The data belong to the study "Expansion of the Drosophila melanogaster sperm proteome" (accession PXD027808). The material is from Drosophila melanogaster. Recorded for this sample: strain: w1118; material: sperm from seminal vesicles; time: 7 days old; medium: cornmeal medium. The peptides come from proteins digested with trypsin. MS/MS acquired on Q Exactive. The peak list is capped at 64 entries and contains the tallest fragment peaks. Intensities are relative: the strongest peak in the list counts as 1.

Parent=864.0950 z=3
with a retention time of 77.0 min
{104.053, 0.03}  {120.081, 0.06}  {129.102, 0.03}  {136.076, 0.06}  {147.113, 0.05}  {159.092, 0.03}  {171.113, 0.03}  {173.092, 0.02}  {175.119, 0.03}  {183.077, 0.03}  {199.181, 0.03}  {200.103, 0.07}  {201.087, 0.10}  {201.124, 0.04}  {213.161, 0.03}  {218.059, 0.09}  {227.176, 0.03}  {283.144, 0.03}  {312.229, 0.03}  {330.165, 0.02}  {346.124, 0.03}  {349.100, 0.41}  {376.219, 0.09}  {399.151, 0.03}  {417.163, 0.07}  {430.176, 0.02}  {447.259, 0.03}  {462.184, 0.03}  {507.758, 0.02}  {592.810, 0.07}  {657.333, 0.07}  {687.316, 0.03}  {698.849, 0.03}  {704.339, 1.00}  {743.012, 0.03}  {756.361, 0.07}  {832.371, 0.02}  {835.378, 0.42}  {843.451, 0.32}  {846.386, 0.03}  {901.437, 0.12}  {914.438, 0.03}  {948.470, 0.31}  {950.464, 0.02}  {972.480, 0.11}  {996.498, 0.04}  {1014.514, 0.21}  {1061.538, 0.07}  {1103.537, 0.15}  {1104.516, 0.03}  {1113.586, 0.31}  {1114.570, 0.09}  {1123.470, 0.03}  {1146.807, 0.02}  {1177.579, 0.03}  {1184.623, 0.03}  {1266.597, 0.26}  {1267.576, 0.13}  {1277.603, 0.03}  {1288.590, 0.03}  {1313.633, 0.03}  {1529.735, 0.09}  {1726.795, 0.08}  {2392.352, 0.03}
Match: AQESKEDLLVAETDILMPC[+57.0215]ATQK
How sure: confident, 99%
Theoretical neutral mass: 2589.2666 Da; Bond coverage: 13 of 22; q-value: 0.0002; From protein: Glutamate dehydrogenase (bb8, Q9VCN3); Protein positions: 343-365; Species: Drosophila melanogaster; Measured neutral mass: 2589.263 Da
Peak assignments: 147.11 y1 | 376.22 y3 | 447.26 y4 | 704.34 y6 | 835.38 y7 | 948.47 y8 | 1061.54 y9 | 1277.60 y11 | 200.10 b2 | 901.44 b8 | 1014.51 b9 | 507.76 b9^2 | 1113.59 b10 | 1184.62 b11 | 592.81 b11^2 | 1313.63 b12 | 657.33 b12^2 | 1529.74 b14 | 129.10 y1-H2O | 687.32 y6-NH3 | 950.46 y17-H2O^2 | 183.08 b2-NH3 | 399.15 b4-NH3 | 996.50 b9-H2O | 698.85 b13-H2O^2 | 756.36 b14-H2O^2 | 171.11 internal-VA | 173.09 internal-AT | 199.18 internal-LL-CO | 201.09 internal-AE | 213.16 internal-LV | 227.18 internal-LL | 330.17 internal-TDI | 346.12 internal-ETD | 417.16 internal-AETD | 430.18 internal-PC[+57.0215]AT | 104.05 Imm-M